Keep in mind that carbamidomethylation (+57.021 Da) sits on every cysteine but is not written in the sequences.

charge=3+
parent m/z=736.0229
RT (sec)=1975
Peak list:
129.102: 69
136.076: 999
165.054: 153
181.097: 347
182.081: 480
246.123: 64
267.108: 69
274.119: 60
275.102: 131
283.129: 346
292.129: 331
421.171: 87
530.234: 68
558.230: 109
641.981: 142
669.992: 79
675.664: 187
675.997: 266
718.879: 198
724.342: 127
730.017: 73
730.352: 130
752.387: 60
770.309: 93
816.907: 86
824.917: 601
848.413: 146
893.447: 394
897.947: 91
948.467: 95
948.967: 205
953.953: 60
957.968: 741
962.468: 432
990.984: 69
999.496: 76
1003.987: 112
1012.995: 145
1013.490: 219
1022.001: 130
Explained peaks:
mz,ion
182.08,y1
283.13,y2
718.88,y12++
824.92,y14++
893.45,y15++
957.97,y16++
1022.00,y17++
292.13,b2
421.17,b3
558.23,b4
770.31,b6
848.41,b14++
897.95,b15++
962.47,b16++
1013.00,b17++
948.97,y16-H2O++
1013.49,y17-NH3++
274.12,b2-H2O
275.10,b2-NH3
953.95,b16-NH3++
1003.99,b17-H2O++
530.23,a4
730.02,prec-H2O+++
730.35,prec-NH3+++
267.11,internal EH
136.08,imm Y
Top candidate: YQEHPDLARRTAQEVETY
P(correct): 0.99
Theoretical neutral mass: 2205.0451 Da
Error: +0.8 ppm
Cleavages seen: 9 of 17
Residues the ladder does not order: P5-D6, L7-E14

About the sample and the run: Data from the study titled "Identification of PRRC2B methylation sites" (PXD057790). Taxon: Homo sapiens. Sample details: strain: HEK 293T; extract: chymotrypsin digest. Proteolysis was carried out with chymotrypsin. The peptide ions were fragmented by HCD; the mass spectrometer was Q Exactive.